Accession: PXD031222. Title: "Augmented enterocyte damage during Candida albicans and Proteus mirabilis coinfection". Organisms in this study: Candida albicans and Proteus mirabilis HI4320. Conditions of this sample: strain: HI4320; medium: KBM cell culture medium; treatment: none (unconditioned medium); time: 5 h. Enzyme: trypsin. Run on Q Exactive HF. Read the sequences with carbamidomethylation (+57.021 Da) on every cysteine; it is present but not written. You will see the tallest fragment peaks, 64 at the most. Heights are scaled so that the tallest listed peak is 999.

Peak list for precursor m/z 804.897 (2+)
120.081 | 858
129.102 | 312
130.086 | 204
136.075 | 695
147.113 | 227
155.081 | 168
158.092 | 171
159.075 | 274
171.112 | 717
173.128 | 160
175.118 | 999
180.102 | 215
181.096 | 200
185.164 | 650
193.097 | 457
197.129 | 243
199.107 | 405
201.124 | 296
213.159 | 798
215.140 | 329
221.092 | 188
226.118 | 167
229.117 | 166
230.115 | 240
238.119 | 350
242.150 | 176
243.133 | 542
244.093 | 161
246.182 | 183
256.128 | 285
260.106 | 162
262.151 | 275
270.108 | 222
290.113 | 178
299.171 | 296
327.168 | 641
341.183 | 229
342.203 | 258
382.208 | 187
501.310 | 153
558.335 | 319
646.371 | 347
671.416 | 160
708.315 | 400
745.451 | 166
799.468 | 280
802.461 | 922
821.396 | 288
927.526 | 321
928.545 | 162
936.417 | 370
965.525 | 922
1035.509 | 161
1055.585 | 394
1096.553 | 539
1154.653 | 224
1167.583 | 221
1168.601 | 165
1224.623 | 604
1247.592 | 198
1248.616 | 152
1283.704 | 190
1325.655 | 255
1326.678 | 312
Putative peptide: GEPTGAMYGVLNMLR
Confidence in the match: almost certain, 99%
Molecular formula: C69H113N19O21S2
Matched intensity: 35%
Backbone bonds with an ion: 9 of 14
Protein match: DNA polymerase I (polA, B4EZ66)
Species: Proteus mirabilis
Precursor neutral mass: 1607.779 Da
Fragment ions:
175.118: y1
646.371: y5
745.451: y6
802.461: y7
965.525: y8
1096.553: y9
1167.583: y10
1224.623: y11
1325.655: y12
158.092: y1-NH3
159.075: a2
256.128: a3
230.115: internal TGA
260.106: internal GAM
327.168: internal PTGA
136.075: immonium Y